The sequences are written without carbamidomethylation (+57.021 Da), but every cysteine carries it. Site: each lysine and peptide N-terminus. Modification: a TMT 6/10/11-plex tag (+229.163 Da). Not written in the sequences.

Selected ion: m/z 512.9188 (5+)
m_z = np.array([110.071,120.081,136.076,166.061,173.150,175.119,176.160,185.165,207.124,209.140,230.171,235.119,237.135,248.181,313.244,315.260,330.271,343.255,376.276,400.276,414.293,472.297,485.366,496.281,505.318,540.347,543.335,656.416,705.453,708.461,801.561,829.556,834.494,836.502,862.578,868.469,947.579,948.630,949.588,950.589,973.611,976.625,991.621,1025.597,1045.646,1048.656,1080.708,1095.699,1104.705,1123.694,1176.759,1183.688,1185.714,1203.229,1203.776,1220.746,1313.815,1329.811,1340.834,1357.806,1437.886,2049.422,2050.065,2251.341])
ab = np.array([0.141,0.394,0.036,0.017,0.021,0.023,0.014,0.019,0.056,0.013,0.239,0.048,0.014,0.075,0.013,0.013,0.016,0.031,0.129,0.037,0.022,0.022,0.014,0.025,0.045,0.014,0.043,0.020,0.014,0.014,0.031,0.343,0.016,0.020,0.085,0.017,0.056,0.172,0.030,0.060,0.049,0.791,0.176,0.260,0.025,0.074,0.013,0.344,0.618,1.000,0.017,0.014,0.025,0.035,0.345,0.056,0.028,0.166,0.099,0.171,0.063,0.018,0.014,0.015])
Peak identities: y1 376.276, y2 505.318, y3 862.578, y4 991.621, y5 1104.705, y6 1203.776, y7 1340.834, y8 1437.886, b1 343.255, b2 472.297, b3 829.556, b4 976.625, b5 1123.694, b6 1220.746, b7 1357.806, y4-H2O 973.611, a1 315.260, a3 801.561, a4 948.630, a5 1095.699, a7 1329.811, internal-PH-CO 207.124, internal-HV-CO 209.140, internal-PH 235.119, internal-HV 237.135, immonium H 110.071, immonium F 120.081, whole tag 230.171
Candidate sequences:
* IEKFFPHVLEKEK (prob. 0.99)
Molecular formula: C111[13C]16H202N22[15N]4O28
Theoretical neutral mass: 2559.5600 Da
Mass error: -0.9 ppm
Bonds covered: 12 of 12
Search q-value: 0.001
From protein: DNA replication complex GINS protein SLD5 (GINS4, Q9BRT9)
Protein positions: 100-112
Taxon: Homo sapiens
Neutral mass: 2559.558 Da

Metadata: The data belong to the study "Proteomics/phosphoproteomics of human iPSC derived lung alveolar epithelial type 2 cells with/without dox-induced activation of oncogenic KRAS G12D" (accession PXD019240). Sample source (organism): Homo sapiens. The sample: strain: iPSC line with NKX2-1 GFP and SFTPC tdTomato reporters; material: iPSC-derived alveolar epithelial type 2 cells; genotype: doxycycline-inducible KRAS G12D in AAVS1; extract: whole proteome; tmt mix: doxycycline vs vehicle. Cleavage enzyme: trypsin. Instrument | Q Exactive HF-X. Where isotope peaks gave a fragment's charge, it was converted to its singly charged m/z.